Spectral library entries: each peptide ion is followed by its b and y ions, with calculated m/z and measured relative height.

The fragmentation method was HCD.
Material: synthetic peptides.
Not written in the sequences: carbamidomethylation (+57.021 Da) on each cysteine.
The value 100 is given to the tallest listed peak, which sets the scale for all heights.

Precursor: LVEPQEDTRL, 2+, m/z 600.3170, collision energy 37
132.102: 23 y1, 213.160: 45 b2
288.203: 5 y2, 342.202: 2 b3
389.251: 64 y3, 429.719: 30 y7(2+)
439.255: 6 b4, 504.278: 18 y4
633.320: 29 y5, 761.379: 23 y6
858.432: 100 y7, 987.474: 33 y8
1086.543: 4 y9

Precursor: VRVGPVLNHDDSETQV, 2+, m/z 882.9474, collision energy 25
246.145: 11 y2, 256.177: 6 b2
347.193: 14 y3, 355.245: 5 b3
412.267: 3 b4, 544.304: 4 b10(2+)
563.267: 5 y5, 601.817: 11 b11(2+)
608.388: 13 b6, 645.333: 7 b12(2+)
678.294: 5 y6, 709.855: 34 b13(2+)
721.472: 17 b7, 760.379: 51 b14(2+)
824.408: 100 b15(2+), 833.413: 18 y15(2+)
835.515: 14 b8, 930.380: 7 y8
972.574: 13 b9, 1044.423: 8 y9
1087.601: 11 b10, 1157.507: 7 y10
1202.628: 11 b11, 1289.660: 3 b12
1410.650: 2 y13, 1418.702: 13 b13
1509.718: 2 y14, 1519.750: 6 b14

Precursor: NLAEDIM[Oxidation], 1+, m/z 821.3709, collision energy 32
166.053: 84 y1, 228.134: 100 b2
279.137: 54 y2, 299.171: 57 b3
394.164: 11 y3, 428.214: 11 b4
523.207: 6 y4, 543.241: 43 b5
594.244: 7 y5, 656.325: 7 b6

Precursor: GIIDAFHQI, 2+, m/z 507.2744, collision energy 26
132.102: 9 y1, 171.113: 42 b2
284.197: 13 b3, 397.219: 18 y3
422.222: 38 y7(2+), 544.288: 14 y4
615.325: 37 y5, 730.352: 100 y6
843.436: 82 y7, 882.447: 6 b8

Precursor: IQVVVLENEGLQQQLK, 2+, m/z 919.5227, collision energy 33
147.113: 5 y1, 242.150: 100 b2
260.197: 6 y2, 341.218: 69 b3
388.255: 6 y3, 440.287: 27 b4
516.314: 11 y4, 539.355: 10 b5
644.373: 10 y5, 652.439: 2 b6
757.457: 4 y6, 814.478: 15 y7
943.521: 6 y8, 1057.564: 12 y9
1186.606: 14 y10, 1299.690: 18 y11
1398.759: 13 y12, 1497.827: 7 y13
1596.896: 5 y14

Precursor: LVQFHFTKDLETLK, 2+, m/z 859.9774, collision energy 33
147.113: 63 y1, 213.160: 47 b2
260.197: 47 y2, 341.218: 100 b3
361.245: 53 y3, 488.287: 16 b4
490.287: 16 y4, 547.808: 5 y9(2+)
558.795: 5 b9(2+), 603.371: 53 y5
615.338: 11 b10(2+), 616.338: 47 y10(2+)
625.346: 42 b5, 689.872: 26 y11(2+)
718.398: 26 y6, 730.383: 26 b12(2+)
753.901: 47 y12(2+), 772.414: 32 b6
786.925: 11 b13(2+), 803.435: 26 y13(2+)
846.493: 21 y7, 873.462: 21 b7
947.541: 58 y8, 1001.557: 5 b8
1094.609: 89 y9, 1116.584: 26 b9
1229.668: 16 b10, 1231.668: 74 y10
1358.710: 26 b11, 1378.737: 37 y11
1459.758: 11 b12, 1506.795: 5 y12

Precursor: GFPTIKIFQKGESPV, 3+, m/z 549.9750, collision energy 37
118.086: 5 y1, 205.097: 11 b2
215.139: 100 y2, 302.171: 15 y3
403.198: 2 b4, 566.822: 10 y10(2+)
616.330: 13 y6, 623.364: 3 y11(2+)
673.888: 4 y12(2+), 722.414: 5 y13(2+)
744.389: 4 y7, 891.457: 13 y8
1004.541: 9 y9, 1032.588: 2 b9
1132.636: 9 y10, 1245.720: 2 y11

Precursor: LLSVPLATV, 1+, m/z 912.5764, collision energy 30
219.134: 3 y2, 227.175: 14 b2
290.171: 8 y3, 314.207: 17 b3
403.255: 2 y4, 500.308: 100 y5
510.329: 2 b5, 599.376: 4 y6

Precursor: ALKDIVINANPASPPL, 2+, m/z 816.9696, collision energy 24
229.155: 9 y2, 326.207: 100 y3
413.239: 7 y4, 541.334: 2 b5
581.329: 6 y6, 640.403: 4 b6
753.487: 5 b7, 880.452: 2 y9
938.567: 2 b9, 993.536: 1 y10
1052.610: 4 b10, 1220.700: 3 b12
1307.732: 16 b13

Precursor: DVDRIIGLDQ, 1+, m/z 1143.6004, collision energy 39
147.076: 11 y1, 215.103: 100 b2
262.103: 26 y2, 330.130: 32 b3
375.187: 3 y3, 432.209: 4 y4
486.231: 74 b4, 545.293: 4 y5
599.315: 10 b5, 712.399: 6 b6
769.420: 8 b7, 814.478: 28 y7
882.504: 19 b8, 929.505: 1 y8
997.531: 46 b9, 1028.573: 14 y9

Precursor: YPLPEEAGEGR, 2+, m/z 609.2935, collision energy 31
232.140: 6 y2, 261.123: 39 b2
374.207: 14 b3, 418.204: 3 y4
422.693: 37 y8(2+), 479.235: 9 y9(2+)
489.242: 7 y5, 527.762: 8 y10(2+)
600.303: 2 b5, 618.284: 8 y6
747.327: 6 y7, 844.380: 100 y8
957.464: 19 y9, 1054.516: 4 y10

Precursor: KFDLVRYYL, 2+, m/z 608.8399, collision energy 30
132.102: 3 y1, 276.171: 14 b2
295.165: 8 y2, 391.198: 18 b3
461.761: 6 b7(2+), 504.282: 5 b4
543.293: 23 b8(2+), 614.330: 18 y4
713.398: 29 y5, 759.451: 5 b6
826.482: 43 y6, 941.509: 99 y7
1088.578: 100 y8

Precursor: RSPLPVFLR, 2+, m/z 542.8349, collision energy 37
175.119: 100 y1, 244.140: 20 b2
276.169: 18 b5(2+), 288.203: 7 y2
316.200: 8 y5(2+), 325.703: 3 b6(2+)
399.237: 2 b7(2+), 421.268: 1 y7(2+)
435.271: 5 y3, 454.277: 35 b4
551.330: 1 b5, 631.393: 51 y5
650.398: 51 b6, 744.477: 7 y6
797.467: 38 b7, 841.529: 77 y7
910.551: 20 b8, 928.561: 48 y8

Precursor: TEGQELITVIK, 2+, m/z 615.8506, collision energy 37
147.113: 51 y1, 231.098: 100 b2
260.197: 58 y2, 288.119: 15 b3
359.265: 25 y3, 416.178: 6 b4
460.313: 72 y4, 545.220: 3 b5
573.397: 36 y5, 658.304: 4 b6
686.481: 28 y6, 815.524: 28 y7
943.582: 5 y8, 1000.604: 37 y9